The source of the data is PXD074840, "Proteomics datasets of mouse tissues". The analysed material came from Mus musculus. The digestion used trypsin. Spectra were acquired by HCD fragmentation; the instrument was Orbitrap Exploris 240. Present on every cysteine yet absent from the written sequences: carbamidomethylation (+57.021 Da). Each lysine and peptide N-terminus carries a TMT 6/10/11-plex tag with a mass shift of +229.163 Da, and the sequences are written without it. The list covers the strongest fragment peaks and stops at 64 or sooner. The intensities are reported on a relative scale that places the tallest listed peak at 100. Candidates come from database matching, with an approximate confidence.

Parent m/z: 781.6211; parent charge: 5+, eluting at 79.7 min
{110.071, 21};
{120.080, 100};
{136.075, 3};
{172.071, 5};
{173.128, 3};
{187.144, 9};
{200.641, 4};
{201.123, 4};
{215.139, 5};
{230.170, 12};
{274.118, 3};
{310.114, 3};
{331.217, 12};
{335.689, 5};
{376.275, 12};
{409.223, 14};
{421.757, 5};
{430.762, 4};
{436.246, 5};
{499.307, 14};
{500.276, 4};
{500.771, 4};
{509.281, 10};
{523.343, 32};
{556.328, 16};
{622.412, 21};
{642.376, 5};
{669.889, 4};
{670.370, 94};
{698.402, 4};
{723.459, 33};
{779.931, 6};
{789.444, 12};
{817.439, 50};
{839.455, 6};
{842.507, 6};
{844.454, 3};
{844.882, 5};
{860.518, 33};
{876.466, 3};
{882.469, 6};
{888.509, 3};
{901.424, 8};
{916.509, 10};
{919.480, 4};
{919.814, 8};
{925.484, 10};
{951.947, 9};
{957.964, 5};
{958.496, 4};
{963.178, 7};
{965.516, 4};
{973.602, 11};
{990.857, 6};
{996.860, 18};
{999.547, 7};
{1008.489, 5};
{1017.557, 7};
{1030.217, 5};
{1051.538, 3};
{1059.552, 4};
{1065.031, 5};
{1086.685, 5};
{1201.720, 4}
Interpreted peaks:
- 376.275: y1+ +K
- 523.343: y2+ +F
- 622.412: y3+ +V
- 723.459: y4+ +T
- 860.518: y5+ +H
- 430.762: y5++
- 973.602: y6+ +L
- 1086.685: y7+ +L
- 1201.720: y8+ +D
- 669.889: y9++ +H
- 698.402: y10++ +G
- 779.931: y11++ +Y
- 844.454: y12++ +E
- 965.516: y14++ +LE
- 1051.538: y16++ +GD
- 839.455: y18+++ +GK
- 882.469: y19+++ +E
- 925.484: y20+++ +E
- 963.178: y21+++ +L
- 996.860: y22+++ +T
- 331.217: b1+ +T
- 499.307: b3+ +PA
- 556.328: b4+ +G
- 670.370: b5+ +N
- 817.439: b6+ +F
- 916.509: b7+ +V
- 1017.557: b8+ +T
- 842.507: y5-H2O+
- 421.757: y5-H2O++
- 999.547: b8-H2O+
- 642.376: a5+
- 789.444: a6+
- 888.509: a7+
- 172.071: GN internal
- 173.128: VT-CO internal
- 187.144: TL-CO internal
- 201.123: VT internal
- 215.139: TL internal
- 310.114: GHD internal
- 110.071: Imm-H
- 120.080: Imm-F
- 136.075: Imm-Y
- 230.170: cleaved tag
Match: TPAGNFVTLEEGKGDLEEYGHDLLHTVFK
ID confidence: 99%
Mass error: +0.7 ppm | Explained intensity: 84% | Cleavages seen: 24 of 28 | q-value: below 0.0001 | Protein: Nicotinamide phosphoribosyltransferase (Nampt, Q99KQ4) | Residues: 435-463